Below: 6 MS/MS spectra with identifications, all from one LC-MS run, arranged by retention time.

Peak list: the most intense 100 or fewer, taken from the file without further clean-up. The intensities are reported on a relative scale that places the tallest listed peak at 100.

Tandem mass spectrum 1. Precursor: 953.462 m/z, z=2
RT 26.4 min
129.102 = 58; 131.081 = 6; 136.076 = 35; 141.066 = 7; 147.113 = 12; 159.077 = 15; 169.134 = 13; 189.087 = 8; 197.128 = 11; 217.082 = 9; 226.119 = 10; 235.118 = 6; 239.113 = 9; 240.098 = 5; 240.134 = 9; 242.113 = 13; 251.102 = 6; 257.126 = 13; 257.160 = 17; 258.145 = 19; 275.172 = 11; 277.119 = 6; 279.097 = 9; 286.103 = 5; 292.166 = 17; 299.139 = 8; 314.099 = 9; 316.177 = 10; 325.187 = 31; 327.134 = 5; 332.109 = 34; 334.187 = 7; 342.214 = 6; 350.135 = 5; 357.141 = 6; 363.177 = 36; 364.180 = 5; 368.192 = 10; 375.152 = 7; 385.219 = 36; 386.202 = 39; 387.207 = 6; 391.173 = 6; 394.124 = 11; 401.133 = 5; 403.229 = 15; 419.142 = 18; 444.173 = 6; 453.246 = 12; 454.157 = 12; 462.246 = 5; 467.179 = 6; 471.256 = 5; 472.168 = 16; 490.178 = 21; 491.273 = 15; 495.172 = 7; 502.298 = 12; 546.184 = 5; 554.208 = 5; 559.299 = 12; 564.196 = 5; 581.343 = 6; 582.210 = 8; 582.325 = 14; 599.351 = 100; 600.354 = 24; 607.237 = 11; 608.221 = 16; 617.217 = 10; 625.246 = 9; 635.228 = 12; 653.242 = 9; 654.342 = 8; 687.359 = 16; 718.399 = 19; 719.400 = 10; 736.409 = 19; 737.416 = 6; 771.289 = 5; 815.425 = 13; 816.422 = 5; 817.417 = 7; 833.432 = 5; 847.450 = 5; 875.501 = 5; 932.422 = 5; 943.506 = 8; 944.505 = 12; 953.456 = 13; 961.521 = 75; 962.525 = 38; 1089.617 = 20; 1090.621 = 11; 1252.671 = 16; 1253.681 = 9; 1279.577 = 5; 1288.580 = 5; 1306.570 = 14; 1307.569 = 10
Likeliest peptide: ASTDDYYKPQHPVQQK selected as M+1 (confidence 0.99)
Mods: none | Matched intensity: 78% | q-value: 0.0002 | Observed mass: 1904.909 Da (M+1 peak)
Peak annotations:
ion	m/z
y1-H2O	129.102
a2	131.081
immonium Y	136.076
b2-H2O	141.066
y1	147.113
b2	159.077
PV-CO internal	169.134
ST internal	189.087
PV internal	197.128
TD internal	217.082
PQ internal	226.119
HP internal	235.118
b3-H2O	242.113
DY-CO internal	251.102
QQ internal	257.126
y2-H2O	257.160
y2-NH3	258.145
y2	275.172
DY internal	279.097
YK internal	292.166
YY-CO internal	299.139
TDD-H2O internal	314.099
PVQ internal	325.187
YY internal	327.134
TDD internal	332.109
HPV internal	334.187
b4-H2O	357.141
PQH internal	363.177
PQH internal 13C	364.180
b4	375.152
y3-H2O	385.219
y3-NH3	386.202
y3-NH3 13C	387.207
DDY internal	394.124
y3	403.229
STDD internal	419.142
PVQQ internal	453.246
QHPV internal	462.246
b5-H2O	472.168
b5	490.178
KPQH internal	491.273
TDDY internal	495.172
y4	502.298
PQHPV internal	559.299
y5-NH3	582.325
y5	599.351
y5 13C	600.354
a6	625.246
b6-H2O	635.228
b6	653.242
PQHPVQ internal	687.359
y6	736.409
y6 13C	737.416
y7-NH3	847.450
y8	961.521
y8 13C	962.525
y9	1089.617
y9 13C	1090.621
y10	1252.671
y10 13C	1253.681
b11	1306.570
b11 13C	1307.569

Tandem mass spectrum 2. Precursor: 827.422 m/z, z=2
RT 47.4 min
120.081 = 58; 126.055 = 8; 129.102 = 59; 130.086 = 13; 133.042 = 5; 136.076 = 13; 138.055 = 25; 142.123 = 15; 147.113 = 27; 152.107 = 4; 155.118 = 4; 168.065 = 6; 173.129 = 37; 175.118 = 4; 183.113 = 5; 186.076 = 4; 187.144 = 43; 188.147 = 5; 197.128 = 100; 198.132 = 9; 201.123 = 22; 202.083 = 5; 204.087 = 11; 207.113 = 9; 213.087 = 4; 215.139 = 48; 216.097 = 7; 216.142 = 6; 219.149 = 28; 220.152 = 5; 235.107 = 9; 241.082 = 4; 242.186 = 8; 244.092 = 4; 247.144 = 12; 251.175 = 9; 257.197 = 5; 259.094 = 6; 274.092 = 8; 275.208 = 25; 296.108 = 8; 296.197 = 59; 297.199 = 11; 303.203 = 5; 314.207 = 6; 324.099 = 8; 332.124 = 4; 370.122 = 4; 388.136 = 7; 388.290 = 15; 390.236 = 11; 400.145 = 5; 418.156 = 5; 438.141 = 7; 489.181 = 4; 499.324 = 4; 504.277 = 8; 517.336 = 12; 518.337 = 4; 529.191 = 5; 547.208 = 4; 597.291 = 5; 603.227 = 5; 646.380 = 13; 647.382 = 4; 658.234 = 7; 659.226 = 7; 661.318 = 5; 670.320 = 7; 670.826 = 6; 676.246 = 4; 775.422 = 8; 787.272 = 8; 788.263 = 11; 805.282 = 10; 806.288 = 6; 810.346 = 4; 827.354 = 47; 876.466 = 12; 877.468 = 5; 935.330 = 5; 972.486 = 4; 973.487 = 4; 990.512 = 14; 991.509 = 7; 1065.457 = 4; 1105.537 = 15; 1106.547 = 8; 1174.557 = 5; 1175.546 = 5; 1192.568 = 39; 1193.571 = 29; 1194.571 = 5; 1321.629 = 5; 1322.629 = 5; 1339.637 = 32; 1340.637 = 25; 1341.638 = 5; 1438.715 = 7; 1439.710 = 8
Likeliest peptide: ITVFSDNTEEEIKK selected as M+1 (confidence 0.99)
Mods: none | Matched intensity: 75% | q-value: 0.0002 | Observed mass: 1652.829 Da (M+1 peak)
Peak annotations:
ion	m/z
immonium F	120.081
y1-H2O	129.102
y1-NH3	130.086
y1	147.113
TV-CO internal	173.129
TV-H2O internal	183.113
a2	187.144
a2 13C	188.147
b2-H2O	197.128
b2-H2O 13C	198.132
TV internal	201.123
FS-CO internal	207.113
b2	215.139
NT internal	216.097
b2 13C	216.142
VF-CO internal	219.149
VF-CO internal 13C	220.152
FS internal	235.107
EE-H2O internal	241.082
IK internal	242.186
VF internal	247.144
y2-H2O	257.197
EE internal	259.094
y2	275.208
b3-H2O	296.197
b3-H2O 13C	297.199
b3	314.207
EEE-H2O internal	370.122
EEE internal	388.136
y3	388.290
SDNT internal	418.156
TEEE internal	489.181
y4-H2O	499.324
y4	517.336
y4 13C	518.337
y5	646.380
y5 13C	647.382
y11-H2O++	661.318
y11++	670.320
y11++ 13C	670.826
y6	775.422
y7	876.466
y7 13C	877.468
y8-NH3	973.487
y8	990.512
y8 13C	991.509
y9	1105.537
y9 13C	1106.547
y10-H2O	1174.557
y10-NH3	1175.546
y10	1192.568
y10 13C	1193.571
y10 13C2	1194.571
y11-H2O	1321.629
y11-H2O 13C	1322.629
y11	1339.637
y11 13C	1340.637
y11 13C2	1341.638
y12	1438.715
y12 13C	1439.710

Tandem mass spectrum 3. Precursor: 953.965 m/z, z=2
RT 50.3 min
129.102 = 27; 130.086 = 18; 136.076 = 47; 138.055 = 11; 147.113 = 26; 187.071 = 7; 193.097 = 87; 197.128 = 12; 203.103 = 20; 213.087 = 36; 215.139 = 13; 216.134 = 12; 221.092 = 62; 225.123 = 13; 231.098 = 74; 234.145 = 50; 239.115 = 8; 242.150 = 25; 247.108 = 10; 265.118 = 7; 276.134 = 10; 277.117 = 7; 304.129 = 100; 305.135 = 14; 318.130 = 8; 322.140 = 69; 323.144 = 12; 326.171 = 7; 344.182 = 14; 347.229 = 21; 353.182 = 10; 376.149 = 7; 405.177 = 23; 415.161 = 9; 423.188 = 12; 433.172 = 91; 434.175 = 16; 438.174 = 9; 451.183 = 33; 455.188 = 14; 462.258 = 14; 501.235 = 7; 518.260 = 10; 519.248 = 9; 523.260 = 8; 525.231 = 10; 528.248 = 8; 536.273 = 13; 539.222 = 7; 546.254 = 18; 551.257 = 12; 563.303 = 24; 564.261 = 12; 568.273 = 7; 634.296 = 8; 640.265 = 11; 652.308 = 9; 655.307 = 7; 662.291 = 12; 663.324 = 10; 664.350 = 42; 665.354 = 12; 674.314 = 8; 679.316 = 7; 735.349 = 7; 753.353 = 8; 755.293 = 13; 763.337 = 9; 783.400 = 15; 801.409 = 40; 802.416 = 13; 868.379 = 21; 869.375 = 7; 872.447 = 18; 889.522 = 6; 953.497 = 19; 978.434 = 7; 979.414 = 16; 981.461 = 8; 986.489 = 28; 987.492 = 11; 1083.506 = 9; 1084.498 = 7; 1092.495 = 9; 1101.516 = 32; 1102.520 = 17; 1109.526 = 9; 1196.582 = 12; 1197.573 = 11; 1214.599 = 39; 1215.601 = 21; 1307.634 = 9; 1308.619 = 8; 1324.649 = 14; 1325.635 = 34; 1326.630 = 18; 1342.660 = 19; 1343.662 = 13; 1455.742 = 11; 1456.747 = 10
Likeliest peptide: GYTEIQLDNAHTTDLSK selected as M+1 (confidence 0.99)
Mods: none | Matched intensity: 75% | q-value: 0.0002 | Observed mass: 1905.915 Da (M+1 peak)
Peak annotations:
ion	m/z
y1-H2O	129.102
y1-NH3	130.086
immonium Y	136.076
y1	147.113
a2	193.097
TT internal	203.103
TE-H2O internal	213.087
y2-H2O	216.134
b2	221.092
TE internal	231.098
y2	234.145
HT internal	239.115
IQ internal	242.150
YT-H2O internal	247.108
YT internal	265.118
b3-H2O	304.129
b3-H2O 13C	305.135
TTD internal	318.130
b3	322.140
NAH internal	323.144
TEI-H2O internal	326.171
TEI internal	344.182
y3	347.229
a4	423.188
b4-H2O	433.172
b4-H2O 13C	434.175
DNAH internal	438.174
b4	451.183
HTTD internal	455.188
y4	462.258
a5	536.273
b5-H2O	546.254
y10++	551.257
y5	563.303
b5	564.261
y12-NH3++	663.324
y6	664.350
y6 13C	665.354
b6-H2O	674.314
y7-H2O	783.400
y7	801.409
y7 13C	802.416
y8	872.447
y9	986.489
y9 13C	987.492
y10-H2O	1083.506
y10	1101.516
y10 13C	1102.520
y11-H2O	1196.582
y11	1214.599
y11 13C	1215.601
y12-H2O	1324.649
y12	1342.660
y12 13C	1343.662
y13	1455.742
y13 13C	1456.747

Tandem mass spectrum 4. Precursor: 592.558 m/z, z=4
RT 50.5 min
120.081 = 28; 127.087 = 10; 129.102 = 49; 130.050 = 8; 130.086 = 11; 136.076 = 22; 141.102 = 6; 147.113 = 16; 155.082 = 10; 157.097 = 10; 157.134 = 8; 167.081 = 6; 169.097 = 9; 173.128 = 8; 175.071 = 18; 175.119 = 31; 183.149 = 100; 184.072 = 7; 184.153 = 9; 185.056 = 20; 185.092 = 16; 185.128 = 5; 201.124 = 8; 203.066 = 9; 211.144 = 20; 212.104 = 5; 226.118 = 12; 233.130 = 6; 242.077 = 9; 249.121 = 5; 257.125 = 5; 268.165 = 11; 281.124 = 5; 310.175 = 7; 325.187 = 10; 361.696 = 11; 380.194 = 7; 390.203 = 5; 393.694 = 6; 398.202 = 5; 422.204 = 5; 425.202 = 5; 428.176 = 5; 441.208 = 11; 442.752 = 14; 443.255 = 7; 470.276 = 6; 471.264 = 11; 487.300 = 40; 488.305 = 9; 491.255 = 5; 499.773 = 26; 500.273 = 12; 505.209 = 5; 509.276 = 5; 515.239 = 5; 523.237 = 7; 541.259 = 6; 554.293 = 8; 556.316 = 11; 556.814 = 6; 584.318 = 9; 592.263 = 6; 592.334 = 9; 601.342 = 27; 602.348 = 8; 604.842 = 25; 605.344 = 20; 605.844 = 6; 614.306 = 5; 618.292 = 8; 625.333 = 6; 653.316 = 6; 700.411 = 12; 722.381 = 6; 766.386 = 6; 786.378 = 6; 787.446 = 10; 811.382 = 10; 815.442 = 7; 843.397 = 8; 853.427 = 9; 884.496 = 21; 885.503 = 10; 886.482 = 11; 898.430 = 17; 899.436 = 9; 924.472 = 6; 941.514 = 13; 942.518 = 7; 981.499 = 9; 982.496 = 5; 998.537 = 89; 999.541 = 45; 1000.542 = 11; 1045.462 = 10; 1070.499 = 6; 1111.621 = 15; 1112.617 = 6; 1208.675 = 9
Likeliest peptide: DSGPALKDNM[Oxidation]IPIGGPSVNPSKR selected as M+1 (confidence 0.99)
Mods: oxidation on M10 | Matched intensity: 71% | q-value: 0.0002 | Observed mass: 2366.203 Da (M+1 peak)
Peak annotations:
ion	m/z
GP-CO internal	127.087
PA-CO internal	141.102
GP internal	155.082
PS-CO internal	157.097
AL-CO internal	157.134
PS-H2O internal	167.081
PA internal	169.097
a2	175.071
y1	175.119
IP-CO internal	183.149
IP-CO internal 13C	184.153
b2-H2O	185.056
PS internal	185.092
AL internal	185.128
b2	203.066
IP internal	211.144
NP internal	212.104
GPA internal	226.118
b3-H2O	242.077
PIG internal	268.165
PIGG internal	325.187
PSVN internal	398.202
b5	428.176
b9-NH3++	441.208
y8++	442.752
y8++ 13C	443.255
y4-NH3	470.276
y9++	471.264
y4	487.300
y4 13C	488.305
y10-NH3++	491.255
y10++	499.773
y10++ 13C	500.273
KDNM[Oxidation] internal	505.209
PIGGPS internal	509.276
b10++	523.237
b6	541.259
y11++	556.316
y11++ 13C	556.814
y5-NH3	584.318
y5	601.342
y5 13C	602.348
y12++	604.842
y12++ 13C	605.344
y12++ 13C2	605.844
y6	700.411
y7	787.446
y8	884.496
y8 13C	885.503
b9	898.430
b9 13C	899.436
y9	941.514
y9 13C	942.518
y10	998.537
y10 13C	999.541
y10 13C2	1000.542
b10	1045.462
y11	1111.621
y11 13C	1112.617
y12	1208.675

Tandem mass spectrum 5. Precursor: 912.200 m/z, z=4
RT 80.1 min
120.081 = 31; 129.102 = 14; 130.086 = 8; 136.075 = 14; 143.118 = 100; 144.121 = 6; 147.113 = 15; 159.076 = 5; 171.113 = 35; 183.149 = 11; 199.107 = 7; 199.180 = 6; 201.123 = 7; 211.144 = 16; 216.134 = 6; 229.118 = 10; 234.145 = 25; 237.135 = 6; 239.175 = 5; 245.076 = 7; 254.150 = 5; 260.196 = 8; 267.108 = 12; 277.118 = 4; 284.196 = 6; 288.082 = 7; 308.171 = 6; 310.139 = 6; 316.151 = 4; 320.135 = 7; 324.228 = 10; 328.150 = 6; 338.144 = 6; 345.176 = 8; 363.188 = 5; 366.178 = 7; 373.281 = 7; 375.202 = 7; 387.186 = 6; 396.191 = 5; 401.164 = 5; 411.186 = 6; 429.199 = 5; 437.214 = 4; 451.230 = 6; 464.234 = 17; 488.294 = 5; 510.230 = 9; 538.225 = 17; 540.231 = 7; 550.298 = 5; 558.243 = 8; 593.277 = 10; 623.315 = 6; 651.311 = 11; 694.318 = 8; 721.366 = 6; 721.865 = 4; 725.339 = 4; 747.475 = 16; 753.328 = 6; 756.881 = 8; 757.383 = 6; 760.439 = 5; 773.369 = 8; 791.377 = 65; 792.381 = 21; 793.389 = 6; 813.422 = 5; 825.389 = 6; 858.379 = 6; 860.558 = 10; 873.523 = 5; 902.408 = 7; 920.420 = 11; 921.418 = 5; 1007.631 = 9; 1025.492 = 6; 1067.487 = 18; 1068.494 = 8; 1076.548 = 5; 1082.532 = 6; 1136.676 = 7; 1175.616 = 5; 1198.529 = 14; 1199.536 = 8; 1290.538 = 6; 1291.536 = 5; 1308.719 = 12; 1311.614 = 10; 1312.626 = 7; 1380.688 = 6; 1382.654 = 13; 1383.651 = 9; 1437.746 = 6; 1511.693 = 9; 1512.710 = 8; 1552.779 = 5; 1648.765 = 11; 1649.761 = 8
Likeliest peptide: GLIDDGIHPPTM[Oxidation]YFPLIVHEALMFEPTETESK selected as M+2 (confidence 0.95)
Mods: oxidation on M12 | Matched intensity: 71% | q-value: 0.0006 | Observed mass: 3644.771 Da (M+2 peak)
Peak annotations:
ion	m/z
immonium F	120.081
y1-H2O	129.102
y1-NH3	130.086
immonium Y	136.075
a2	143.118
a2 13C	144.121
y1	147.113
b2	171.113
PL-CO internal	183.149
PT internal	199.107
ID-CO internal	201.123
PL internal	211.144
y2-H2O	216.134
ID internal	229.118
y2	234.145
VH internal	237.135
HE internal	267.108
FE internal	277.118
b3	284.196
DDG internal	288.082
GIH internal	308.171
EPT-H2O internal	310.139
HEA-H2O internal	320.135
PLI internal	324.228
EPT internal	328.150
HEA internal	338.144
y3-H2O	345.176
y3	363.188
VHE internal	366.178
y7-H2O++	387.186
y7++	396.191
IDDG internal	401.164
PTET internal	429.199
VHEA internal	437.214
HEAL internal	451.230
y4	464.234
PTETE internal	558.243
y5	593.277
PPTM[Oxidation]YF internal	753.328
y7-H2O	773.369
y7	791.377
y7 13C	792.381
y7 13C2	793.389
y8-H2O	902.408
y8	920.420
y8 13C	921.418
y9	1067.487
y9 13C	1068.494
y10	1198.529
y10 13C	1199.536
y11	1311.614
y11 13C	1312.626
y12	1382.654
y12 13C	1383.651
y13	1511.693
y13 13C	1512.710
y14	1648.765
y14 13C	1649.761

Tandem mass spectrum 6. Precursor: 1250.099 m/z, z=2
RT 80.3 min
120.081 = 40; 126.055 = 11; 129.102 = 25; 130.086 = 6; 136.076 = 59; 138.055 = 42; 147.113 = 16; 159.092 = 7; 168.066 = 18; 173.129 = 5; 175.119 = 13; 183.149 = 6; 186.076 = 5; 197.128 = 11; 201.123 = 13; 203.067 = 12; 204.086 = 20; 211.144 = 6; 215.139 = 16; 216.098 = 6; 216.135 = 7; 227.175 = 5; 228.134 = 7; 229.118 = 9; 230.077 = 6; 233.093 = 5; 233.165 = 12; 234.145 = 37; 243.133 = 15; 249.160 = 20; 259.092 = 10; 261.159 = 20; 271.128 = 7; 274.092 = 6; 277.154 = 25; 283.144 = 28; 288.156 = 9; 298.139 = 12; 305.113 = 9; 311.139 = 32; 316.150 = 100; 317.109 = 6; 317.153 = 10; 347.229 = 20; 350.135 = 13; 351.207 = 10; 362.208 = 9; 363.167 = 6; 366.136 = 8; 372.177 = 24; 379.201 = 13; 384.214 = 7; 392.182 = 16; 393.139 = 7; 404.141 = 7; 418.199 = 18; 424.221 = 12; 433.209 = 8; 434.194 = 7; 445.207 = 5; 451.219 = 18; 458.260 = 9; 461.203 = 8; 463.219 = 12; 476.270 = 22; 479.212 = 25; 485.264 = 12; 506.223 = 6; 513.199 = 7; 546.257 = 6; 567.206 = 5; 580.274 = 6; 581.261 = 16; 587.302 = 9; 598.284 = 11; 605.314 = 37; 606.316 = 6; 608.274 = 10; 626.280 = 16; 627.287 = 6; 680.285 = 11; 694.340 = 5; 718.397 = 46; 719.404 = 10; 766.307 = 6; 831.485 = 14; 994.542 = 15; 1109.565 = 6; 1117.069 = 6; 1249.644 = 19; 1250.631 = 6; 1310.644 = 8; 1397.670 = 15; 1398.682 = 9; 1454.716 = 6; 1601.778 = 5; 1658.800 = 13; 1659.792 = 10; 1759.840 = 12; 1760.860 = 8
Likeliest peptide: SDLYFLTGGFSSNDYIIEEISK selected as M+1 (confidence 0.99)
Mods: none | Matched intensity: 74% | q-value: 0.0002 | Observed mass: 2498.183 Da (M+1 peak)
Peak annotations:
ion	m/z
immonium F	120.081
y1-H2O	129.102
y1-NH3	130.086
immonium Y	136.076
y1	147.113
IS-CO internal	173.129
LT-H2O internal	197.128
IS internal	201.123
b2	203.067
LT internal	215.139
TGG internal	216.098
y2-H2O	216.135
II internal	227.175
DL internal	229.118
ND internal	230.077
FL-CO internal	233.165
y2	234.145
IE internal	243.133
LY-CO internal	249.160
EE internal	259.092
FL internal	261.159
LY internal	277.154
YF-CO internal	283.144
a3	288.156
b3-H2O	298.139
YF internal	311.139
b3	316.150
SND internal	317.109
b3 13C	317.153
y3	347.229
FLT internal	362.208
TGGF internal	363.167
IEE internal	372.177
DLY internal	392.182
NDY internal	393.139
SSND internal	404.141
LYF internal	424.221
a4	451.219
y4-H2O	458.260
b4-H2O	461.203
y4	476.270
b4	479.212
IIEE internal	485.264
NDYI internal	506.223
y5-H2O	587.302
a5	598.284
y5	605.314
y5 13C	606.316
b5-H2O	608.274
b5	626.280
b5 13C	627.287
y6	718.397
y6 13C	719.404
y7	831.485
y8	994.542
y9	1109.565
y11	1310.644
y12	1397.670
y12 13C	1398.682
y14	1601.778
y15	1658.800
y15 13C	1659.792
y16	1759.840

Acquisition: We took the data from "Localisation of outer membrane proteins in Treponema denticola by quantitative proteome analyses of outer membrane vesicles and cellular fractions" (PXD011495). Sample organism: Treponema denticola ATCC 35405. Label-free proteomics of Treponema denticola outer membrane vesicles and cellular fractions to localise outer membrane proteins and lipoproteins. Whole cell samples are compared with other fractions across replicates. Conditions of this sample: strain: ATCC 35405. Digested with trypsin. Instrument of acquisition: Q Exactive.